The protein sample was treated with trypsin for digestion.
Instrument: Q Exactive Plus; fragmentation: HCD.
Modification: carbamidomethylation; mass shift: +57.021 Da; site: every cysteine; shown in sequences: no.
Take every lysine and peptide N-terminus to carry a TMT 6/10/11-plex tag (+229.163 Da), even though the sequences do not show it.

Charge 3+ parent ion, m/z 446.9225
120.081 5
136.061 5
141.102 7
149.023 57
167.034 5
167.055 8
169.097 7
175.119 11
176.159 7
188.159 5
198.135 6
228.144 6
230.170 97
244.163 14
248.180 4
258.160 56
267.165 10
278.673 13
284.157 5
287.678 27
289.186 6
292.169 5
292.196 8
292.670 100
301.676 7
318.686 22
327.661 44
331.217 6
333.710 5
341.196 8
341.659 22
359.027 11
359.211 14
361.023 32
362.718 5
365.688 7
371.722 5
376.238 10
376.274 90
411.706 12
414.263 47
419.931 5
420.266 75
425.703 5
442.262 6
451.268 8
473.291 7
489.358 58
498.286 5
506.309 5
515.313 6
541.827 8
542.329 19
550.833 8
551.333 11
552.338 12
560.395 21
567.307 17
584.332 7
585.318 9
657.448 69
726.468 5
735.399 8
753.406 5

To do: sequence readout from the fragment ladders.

The neutral mass of the precursor (m/z 446.9225, 3+) is 1337.746 Da.

y series | from C-terminus | start H2O + H+ (19.018):
y1 376.274: +357.256 = K(+229.16)
y2 489.358: +113.084 = L/I
y3 560.395: +71.037 = A
y4 657.448: +97.053 = P
From: last y ion; to: whole peptide (MH+); difference: 681.30 = an unassigned stretch

The b series goes from the N-terminus, and its starting value is a proton (1.007):
b1 359.211: +358.204 = E with the terminal +229.16
b2 515.313: +156.102 = R

Given the precursor mass, the b ion at 515.313 and the y ion at 657.448 break bonds that are 167.00 apart: S(+79.97)

matched_peptide = ERS(ph)PALK; calculated_mass = 1337.747 Da. The mass differences alone cannot distinguish L from I.

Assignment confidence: confident
Ion assignments: {"internal PA-CO": 141.102, "internal PA": 169.097, "cleaved tag": 230.170, "b2++": 258.160, "b3-H3PO4++": 292.670, "a1": 331.217, "b4-H3PO4++": 341.196, "b3++": 341.659, "b1": 359.211, "y1": 376.274, "precursor-H3PO4+++": 414.263, "b5++": 425.703, "y2": 489.358, "b2-NH3": 498.286, "b2": 515.313, "y3": 560.395, "b3-H3PO4": 584.332, "y4": 657.448, "y5-H3PO4": 726.468}